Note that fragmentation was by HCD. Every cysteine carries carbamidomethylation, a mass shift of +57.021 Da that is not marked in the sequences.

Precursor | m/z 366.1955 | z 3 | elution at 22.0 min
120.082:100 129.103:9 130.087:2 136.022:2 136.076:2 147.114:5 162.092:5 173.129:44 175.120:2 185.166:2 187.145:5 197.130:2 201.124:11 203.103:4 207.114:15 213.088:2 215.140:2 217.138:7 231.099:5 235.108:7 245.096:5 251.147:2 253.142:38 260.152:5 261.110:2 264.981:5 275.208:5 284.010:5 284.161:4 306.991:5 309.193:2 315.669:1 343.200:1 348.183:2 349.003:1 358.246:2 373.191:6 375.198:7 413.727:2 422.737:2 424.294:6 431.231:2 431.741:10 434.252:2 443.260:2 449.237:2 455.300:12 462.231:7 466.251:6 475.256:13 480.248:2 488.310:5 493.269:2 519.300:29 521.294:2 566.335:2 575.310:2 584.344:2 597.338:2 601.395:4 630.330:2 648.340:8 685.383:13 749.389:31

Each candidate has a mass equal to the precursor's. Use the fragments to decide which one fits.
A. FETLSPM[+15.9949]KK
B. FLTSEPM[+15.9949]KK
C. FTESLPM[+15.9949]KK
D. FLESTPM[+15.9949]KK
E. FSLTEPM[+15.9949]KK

Answer: E (FSLTEPM[+15.9949]KK). Compare the matched b and y ions: 5 for A, 7 for B, 5 for C, 5 for D and 11 for E.

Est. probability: 99%
Fragment annotation: {"147.114": "y1", "275.208": "y2", "519.300": "y4", "260.152": "y4^2", "648.340": "y5", "749.389": "y6", "375.198": "y6^2", "431.741": "y7^2", "475.256": "y8^2", "235.108": "b2", "449.237": "b4", "129.103": "y1-H2O", "130.087": "y1-NH3", "358.246": "y3-CH4SO", "455.300": "y4-CH4SO", "584.344": "y5-CH4SO", "630.330": "y5-H2O", "315.669": "y5-H2O^2", "343.200": "y6-CH4SO^2", "422.737": "y7-H2O^2", "443.260": "y8-CH4SO^2", "466.251": "y8-H2O^2", "431.231": "b4-H2O", "207.114": "a2", "173.129": "int(SL-CO)", "187.145": "int(LT-CO)", "197.130": "int(LT-H2O)", "201.124": "int(SL)", "203.103": "int(TE-CO)", "213.088": "int(TE-H2O)", "215.140": "int(LT)", "231.099": "int(TE)", "245.096": "int(PM[+15.9949])", "373.191": "int(PM[+15.9949]K)", "120.082": "immonium F"}